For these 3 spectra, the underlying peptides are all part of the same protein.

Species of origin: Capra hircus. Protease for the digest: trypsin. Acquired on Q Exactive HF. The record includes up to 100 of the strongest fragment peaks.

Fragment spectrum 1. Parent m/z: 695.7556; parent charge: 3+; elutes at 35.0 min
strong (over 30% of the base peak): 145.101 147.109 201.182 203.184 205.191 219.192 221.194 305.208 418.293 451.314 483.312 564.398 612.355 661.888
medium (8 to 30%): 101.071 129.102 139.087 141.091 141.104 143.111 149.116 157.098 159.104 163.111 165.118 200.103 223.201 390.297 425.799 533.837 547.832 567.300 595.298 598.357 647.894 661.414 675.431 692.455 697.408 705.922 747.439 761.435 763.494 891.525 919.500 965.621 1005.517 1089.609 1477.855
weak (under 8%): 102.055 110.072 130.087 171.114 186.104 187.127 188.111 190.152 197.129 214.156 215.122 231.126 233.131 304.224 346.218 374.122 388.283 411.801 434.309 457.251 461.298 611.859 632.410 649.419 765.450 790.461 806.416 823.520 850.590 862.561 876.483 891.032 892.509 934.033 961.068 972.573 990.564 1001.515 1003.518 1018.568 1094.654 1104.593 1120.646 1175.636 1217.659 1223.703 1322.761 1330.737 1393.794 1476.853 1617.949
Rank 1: (+304.21)-LK(+304.21)DEEVAQLK(+304.21)
Est. probability: 99%
What each peak is: {"101.071": "immonium Q", "102.055": "immonium E", "305.208": "cleaved tag", "390.297": "a1", "418.293": "b1", "425.799": "b2++", "451.314": "y1", "483.312": "b3++", "547.832": "b4++", "564.398": "y2", "612.355": "b5++", "661.888": "b6++", "675.431": "y3-NH3", "692.455": "y3", "697.408": "b7++", "761.435": "b8++", "763.494": "y4", "806.416": "internal K(+304.21)DEE", "850.590": "b2", "862.561": "y5", "965.621": "b3", "1094.654": "b4", "1120.646": "y7", "1217.659": "y8-H2O", "1223.703": "b5", "1322.761": "b6", "1393.794": "b7"}

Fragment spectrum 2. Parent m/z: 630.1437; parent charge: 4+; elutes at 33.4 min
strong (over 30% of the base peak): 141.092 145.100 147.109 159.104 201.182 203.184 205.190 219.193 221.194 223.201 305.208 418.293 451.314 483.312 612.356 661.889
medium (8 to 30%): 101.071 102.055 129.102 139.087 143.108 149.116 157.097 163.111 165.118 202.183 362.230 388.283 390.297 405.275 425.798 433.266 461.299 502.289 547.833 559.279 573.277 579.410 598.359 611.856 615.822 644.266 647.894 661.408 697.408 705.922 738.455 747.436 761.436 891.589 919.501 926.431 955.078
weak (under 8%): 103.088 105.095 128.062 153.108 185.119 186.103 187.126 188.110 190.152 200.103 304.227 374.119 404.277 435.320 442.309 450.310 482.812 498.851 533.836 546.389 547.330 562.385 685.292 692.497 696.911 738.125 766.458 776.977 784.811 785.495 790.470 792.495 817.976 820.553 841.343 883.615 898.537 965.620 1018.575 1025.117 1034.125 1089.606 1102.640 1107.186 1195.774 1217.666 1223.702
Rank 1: (+304.21)-LK(+304.21)DEEVAQLK(+304.21)K(+304.21)
Est. probability: 99%
What each peak is: {"101.071": "immonium Q", "102.055": "immonium E", "305.208": "cleaved tag", "374.119": "internal DEE", "390.297": "a1", "418.293": "b1", "425.798": "b2++", "442.309": "y2++", "451.314": "y1", "483.312": "b3++", "498.851": "y3++", "547.833": "b4++", "612.356": "b5++", "661.889": "b6++", "697.408": "b7++", "761.436": "b8++", "776.977": "y8++", "817.976": "b9++", "883.615": "y2", "965.620": "b3", "1025.117": "b10-H2O++", "1034.125": "b10++", "1223.702": "b5"}

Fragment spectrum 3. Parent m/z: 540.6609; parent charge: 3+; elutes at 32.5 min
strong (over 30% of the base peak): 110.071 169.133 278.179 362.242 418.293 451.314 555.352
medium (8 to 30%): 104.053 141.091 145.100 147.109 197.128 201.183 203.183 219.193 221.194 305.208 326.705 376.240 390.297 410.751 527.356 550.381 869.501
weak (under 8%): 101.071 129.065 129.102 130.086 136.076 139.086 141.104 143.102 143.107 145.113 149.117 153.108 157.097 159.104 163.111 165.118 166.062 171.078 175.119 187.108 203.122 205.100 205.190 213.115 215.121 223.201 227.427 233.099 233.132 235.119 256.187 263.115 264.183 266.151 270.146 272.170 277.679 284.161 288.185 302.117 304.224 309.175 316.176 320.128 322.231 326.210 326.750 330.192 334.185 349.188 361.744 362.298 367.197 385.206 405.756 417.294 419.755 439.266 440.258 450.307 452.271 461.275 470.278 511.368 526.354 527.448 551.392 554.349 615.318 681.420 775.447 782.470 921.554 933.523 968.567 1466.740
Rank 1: (+304.21)-IHPVSTMVK(+304.21)
Est. probability: 99%
What each peak is: {"104.053": "immonium M", "110.071": "immonium H", "169.133": "internal PV-CO", "187.108": "internal VS", "197.128": "internal PV", "235.119": "internal HP", "278.179": "b2++", "284.161": "internal PVS", "305.208": "cleaved tag", "326.705": "b3++", "334.185": "internal HPV", "376.240": "b4++", "385.206": "internal PVST", "390.297": "a1", "410.751": "b5-H2O++", "418.293": "b1", "419.755": "b5++", "451.314": "y1", "461.275": "b6-H2O++", "470.278": "b6++", "527.356": "a2", "550.381": "y2", "555.352": "b2", "681.420": "y3", "782.470": "y4", "869.501": "y5", "968.567": "y6"}

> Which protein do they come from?
L-lactate dehydrogenase (LDHB, A0A452E480).

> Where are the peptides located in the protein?
IHPVSTMVK (271-279), LKDEEVAQLK (309-318), LKDEEVAQLKK (309-319).

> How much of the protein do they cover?
That is 20 of 334 residues, so 6%.